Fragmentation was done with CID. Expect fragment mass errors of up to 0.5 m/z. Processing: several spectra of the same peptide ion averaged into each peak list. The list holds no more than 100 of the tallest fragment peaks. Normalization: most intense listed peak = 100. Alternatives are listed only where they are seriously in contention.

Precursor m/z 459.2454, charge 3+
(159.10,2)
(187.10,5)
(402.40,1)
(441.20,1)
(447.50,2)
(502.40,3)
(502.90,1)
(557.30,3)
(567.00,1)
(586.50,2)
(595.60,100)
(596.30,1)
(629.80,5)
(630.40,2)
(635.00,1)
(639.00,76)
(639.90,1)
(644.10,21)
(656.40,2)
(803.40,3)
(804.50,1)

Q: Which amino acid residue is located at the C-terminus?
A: K = lysine.

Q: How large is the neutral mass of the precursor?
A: First m/z − 1.00728, then × 3: 1374.714 Da.

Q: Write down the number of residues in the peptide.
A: A total of 13 residues.

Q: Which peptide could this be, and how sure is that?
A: VSGESIFVTTAHK
Chance of being right: 0.99
Alternative assignments: none close

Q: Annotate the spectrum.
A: y11 2+ at 595.60, y12 2+ at 639.00, y12-H2O 2+ at 629.80, b2 at 187.10, y5 at 557.30, y7 at 803.40, y11-H2O 2+ at 586.50, a2 at 159.10, y6 at 656.40, y7 isotope at 804.50